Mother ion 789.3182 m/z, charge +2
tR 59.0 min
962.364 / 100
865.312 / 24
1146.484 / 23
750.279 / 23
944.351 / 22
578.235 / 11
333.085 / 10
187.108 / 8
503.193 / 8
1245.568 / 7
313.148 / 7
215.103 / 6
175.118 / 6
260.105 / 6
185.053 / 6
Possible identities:
  GDC[+57.0215]VALPN[+0.9840]GDGGEC[+57.0215]R (prob. 0.99)
Monoisotopic mass: 1576.6246 Da | Precursor mass error: -1.7 ppm | Bond coverage: 8 of 14 | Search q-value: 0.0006 | Observed mass: 1576.622 Da | Residues whose order the peaks leave open: G1-C3, G9-D10, G11-C14
What each peak is: y1 (175.118) | int(C[+57.0215]V) (260.105) | b3 (333.085) | b5 (503.193) | y5 (578.235) | y7 (750.279) | y8 (865.312) | y9-H2O (944.351) | y9 (962.364) | y11 (1146.484) | y12 (1245.568)

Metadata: Protease for the digest: trypsin. Data acquired on Q Exactive Plus.